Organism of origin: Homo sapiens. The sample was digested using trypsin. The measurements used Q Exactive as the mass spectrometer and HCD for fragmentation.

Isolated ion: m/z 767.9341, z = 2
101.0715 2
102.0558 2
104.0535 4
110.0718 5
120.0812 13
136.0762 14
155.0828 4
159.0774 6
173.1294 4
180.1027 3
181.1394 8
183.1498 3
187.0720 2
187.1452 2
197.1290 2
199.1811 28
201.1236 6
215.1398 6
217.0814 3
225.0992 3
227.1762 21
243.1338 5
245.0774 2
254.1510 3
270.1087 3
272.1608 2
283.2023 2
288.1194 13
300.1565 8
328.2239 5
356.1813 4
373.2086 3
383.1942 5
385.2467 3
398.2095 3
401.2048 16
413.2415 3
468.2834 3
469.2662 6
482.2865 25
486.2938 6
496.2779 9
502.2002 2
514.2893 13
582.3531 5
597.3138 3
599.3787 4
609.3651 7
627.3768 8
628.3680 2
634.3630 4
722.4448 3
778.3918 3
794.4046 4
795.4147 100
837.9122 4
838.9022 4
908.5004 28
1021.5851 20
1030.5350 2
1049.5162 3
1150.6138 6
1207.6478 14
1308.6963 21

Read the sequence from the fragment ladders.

The precursor appears at m/z 767.9341 with charge 2+; its neutral mass is 1533.854 Da.

y fragments, read from the C-terminus, starting with one water and one proton (19.018):
y1 181.1394: +162.1216 = R(+6.02)
y ion 482.2865: +301.1471 = unidentified residues
y ion 597.3138: +115.0273 = D
y ion 795.4147: +198.1009 = tentatively P + T, order unknown
y ion 908.5004: +113.0857 = L/I
y ion 1021.5851: +113.0847 = L/I
y ion 1207.6478: +186.0627 = tentatively W, or A + D, or E + G, order unknown
y ion 1308.6963: +101.0485 = T
From the final y ion to the full peptide (MH+): 226.16 = possibly L/I + L/I

b series read N-terminus first; origin at a proton (1.007):
b2 227.1762: +226.1689 = possibly L/I + L/I
b3 328.2239: +101.0477 = T
b4 385.2467: +57.0228 = G
b5 514.2893: +129.0426 = E
b6 627.3768: +113.0875 = L/I

These singly charged ions give only part of the sequence: <gap 226.1689>TGELL<gap 198.1009>D<gap 301.1471>R[Label:13C(6)]. Any L could be I.

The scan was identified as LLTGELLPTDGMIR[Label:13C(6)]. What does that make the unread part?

LL weighs 226.168, for the gap of 226.1689.
PT weighs 198.100, for the gap of 198.1009.
GMI weighs 301.146, for the gap of 301.1471.
Total: 1533.853 Da calculated, 1533.854 Da from the precursor.

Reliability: secure
Marked peaks: 181.1394 y1 | 482.2865 y4 | 597.3138 y5 | 795.4147 y7 | 398.2095 y7++ | 908.5004 y8 | 1021.5851 y9 | 1207.6478 y11 | 1308.6963 y12 | 227.1762 b2 | 328.2239 b3 | 385.2467 b4 | 514.2893 b5 | 627.3768 b6 | 778.3918 y7-NH3 | 496.2779 b5-H2O | 609.3651 b6-H2O | 722.4448 b7-H2O | 199.1811 a2 | 486.2938 a5 | 599.3787 a6 | 159.0774 int. TG | 187.0720 int. GE | 187.1452 int. LT-CO | 197.1290 int. LT-H2O | 215.1398 int. LT | 217.0814 int. TD | 243.1338 int. EL | 254.1510 int. LTG-H2O | 270.1087 int. TGE-H2O | 272.1608 int. LTG | 288.1194 int. TGE | 300.1565 int. GEL | 401.2048 int. LTGE | 413.2415 int. GELL | 502.2002 int. PTDGM | 102.0558 Imm-E | 104.0535 Imm-M